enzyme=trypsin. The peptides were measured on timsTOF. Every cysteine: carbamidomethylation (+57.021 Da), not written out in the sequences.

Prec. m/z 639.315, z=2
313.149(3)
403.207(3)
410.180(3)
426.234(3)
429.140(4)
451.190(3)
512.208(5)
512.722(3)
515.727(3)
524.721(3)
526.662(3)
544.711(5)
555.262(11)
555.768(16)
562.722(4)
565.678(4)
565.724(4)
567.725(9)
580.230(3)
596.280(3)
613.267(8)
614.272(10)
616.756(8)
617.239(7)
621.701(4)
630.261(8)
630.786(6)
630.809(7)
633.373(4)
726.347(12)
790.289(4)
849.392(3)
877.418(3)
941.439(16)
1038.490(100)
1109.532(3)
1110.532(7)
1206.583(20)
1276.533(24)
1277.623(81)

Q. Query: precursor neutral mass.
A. Applying (m/z − 1.00728) × 2 yields 1276.615 Da.

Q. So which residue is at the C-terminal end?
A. It is arginine (R).

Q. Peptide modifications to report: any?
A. No, there is none to report.

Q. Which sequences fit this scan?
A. APAPSQLGEHDR
Certainty: 99%
Other contenders: none

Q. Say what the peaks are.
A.
313.149,PSQ internal
410.180,y3-NH3
426.234,PSQL internal
555.262,y10++
613.267,y5
726.347,y6
941.439,y8
1038.490,y9
1109.532,y10
1206.583,y11
1277.623,p